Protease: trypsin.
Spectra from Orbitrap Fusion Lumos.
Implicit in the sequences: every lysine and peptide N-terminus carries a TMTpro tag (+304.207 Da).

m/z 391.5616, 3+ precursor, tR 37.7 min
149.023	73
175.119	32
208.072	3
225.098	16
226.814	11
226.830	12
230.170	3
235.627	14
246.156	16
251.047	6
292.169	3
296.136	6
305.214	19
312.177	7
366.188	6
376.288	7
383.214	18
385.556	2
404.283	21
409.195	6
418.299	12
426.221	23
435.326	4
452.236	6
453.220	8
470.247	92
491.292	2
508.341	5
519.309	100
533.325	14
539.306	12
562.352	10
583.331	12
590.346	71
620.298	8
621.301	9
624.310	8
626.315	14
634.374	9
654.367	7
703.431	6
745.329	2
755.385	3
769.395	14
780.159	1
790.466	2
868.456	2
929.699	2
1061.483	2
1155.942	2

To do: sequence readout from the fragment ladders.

Precursor m/z = 391.5616, charge = 3+, neutral mass = 1171.663 Da.

y ladder, starting at 19.018 for water plus a proton, read from the C-terminus:
y1 175.119: +156.101 = R
y2 246.156: +71.037 = A
y3 383.214: +137.058 = H
y4 470.247: +87.033 = S
y5 583.331: +113.084 = L/I
y6 654.367: +71.036 = A
y7 769.395: +115.028 = D
The last y ion falls 403.28 short of MH+, which corresponds to V with the terminal +304.21

Reading the b ions from the N-terminus, with a proton (1.007) as the start:
b1 404.283: +403.276 = V with the terminal +304.21
b2 519.309: +115.026 = D
b3 590.346: +71.037 = A
b4 703.431: +113.085 = L/I
b5 790.466: +87.035 = S
Remaining mass between the last b ion and MH+ - H2O: 364.19 = a gap that this step does not resolve

Calculated mass 1171.663 Da; matched peptide VDAISHAR. Telling L from I takes more than these masses.

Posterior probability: 99%
Identified fragments: 175.119 is y1; 225.098 is int(SH); 235.627 is y4++; 246.156 is y2; 292.169 is y5++; 296.136 is int(SHA); 305.214 is whole tag; 366.188 is y3-NH3; 376.288 is a1; 383.214 is y3; 385.556 is parent-H2O+++; 404.283 is b1; 452.236 is y4-H2O; 453.220 is y4-NH3; 470.247 is y4; 519.309 is b2; 562.352 is a3; 583.331 is y5; 590.346 is b3; 654.367 is y6; 703.431 is b4; 769.395 is y7; 790.466 is b5